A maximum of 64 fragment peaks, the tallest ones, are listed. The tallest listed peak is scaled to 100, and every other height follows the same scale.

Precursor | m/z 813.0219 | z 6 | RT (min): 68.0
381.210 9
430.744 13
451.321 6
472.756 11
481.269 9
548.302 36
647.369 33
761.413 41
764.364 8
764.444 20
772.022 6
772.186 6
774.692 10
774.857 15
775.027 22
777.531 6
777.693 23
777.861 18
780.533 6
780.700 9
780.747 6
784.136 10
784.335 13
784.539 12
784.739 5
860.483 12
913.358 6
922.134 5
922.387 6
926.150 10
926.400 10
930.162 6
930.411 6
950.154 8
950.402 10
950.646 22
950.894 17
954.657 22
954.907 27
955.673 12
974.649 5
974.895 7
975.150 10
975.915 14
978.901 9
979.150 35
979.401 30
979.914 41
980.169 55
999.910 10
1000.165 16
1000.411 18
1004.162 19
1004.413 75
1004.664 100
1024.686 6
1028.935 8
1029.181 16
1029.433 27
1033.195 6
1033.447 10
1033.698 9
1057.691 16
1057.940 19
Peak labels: -
Best match: no confident match
Neutral mass: 4872.088 Da

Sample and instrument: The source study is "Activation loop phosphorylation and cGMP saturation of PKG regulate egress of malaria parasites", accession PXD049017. The sample was prepared from Plasmodium falciparum 3D7. Experimental condition: strain: 3D7; material: schizonts; treatment: compound 2 for 2 h then washout for 15 min; extract: phosphopeptides (SMOAC TiO2 and Fe-NTA), high pH reversed-phase fraction; tmt mix: PKG-GFP control, pkg T695A and pkg T695E lines (rapamycin treated), 3 biological x 2 technical replicates; fraction: 4. The proteins were cleaved with trypsin. Mass spectrometer Orbitrap Eclipse, fragmentation CID.